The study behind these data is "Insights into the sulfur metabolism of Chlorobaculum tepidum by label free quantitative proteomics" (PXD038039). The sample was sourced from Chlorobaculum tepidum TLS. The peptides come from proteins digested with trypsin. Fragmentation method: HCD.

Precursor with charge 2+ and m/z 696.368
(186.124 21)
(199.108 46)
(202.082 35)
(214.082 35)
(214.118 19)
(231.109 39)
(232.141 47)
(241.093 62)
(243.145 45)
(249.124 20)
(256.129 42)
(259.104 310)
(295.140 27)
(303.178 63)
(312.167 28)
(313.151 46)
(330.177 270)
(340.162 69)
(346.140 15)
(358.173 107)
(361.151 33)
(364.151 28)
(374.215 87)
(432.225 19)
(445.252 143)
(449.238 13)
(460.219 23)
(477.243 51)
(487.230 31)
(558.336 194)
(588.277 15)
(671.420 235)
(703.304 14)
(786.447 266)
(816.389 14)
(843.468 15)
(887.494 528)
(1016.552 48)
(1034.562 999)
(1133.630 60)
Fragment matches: {"202.082": "b(3)", "214.118": "GGV internal", "231.109": "a(4)", "232.141": "y(2)", "241.093": "b(4)-H2O", "249.124": "FT internal", "259.104": "b(4)", "303.178": "y(3)", "330.177": "a(5)", "340.162": "b(5)-H2O", "346.140": "FTD-H2O internal", "358.173": "b(5)", "364.151": "FTD internal", "374.215": "y(4)", "445.252": "y(5)", "487.230": "b(6)-H2O", "558.336": "y(6)", "588.277": "b(7)-H2O", "671.420": "y(7)", "703.304": "b(8)-H2O", "786.447": "y(8)", "816.389": "b(9)-H2O", "887.494": "y(9)", "1016.552": "y(10)-H2O", "1034.562": "y(10)", "1133.630": "y(11)"}
Candidates, best first:
- SGGGVFTDILAAAGR: 0.99
Modifications: none; Matched intensity: 89%; Backbone bonds with an ion: 11 of 14; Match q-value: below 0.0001; Source protein: Bacteriochlorophyll c-binding protein (csmA, P0A314); Species: Chlorobaculum tepidum; Observed mass: 1390.721 Da; Residues whose order the peaks leave open: S1-G3, G14-R15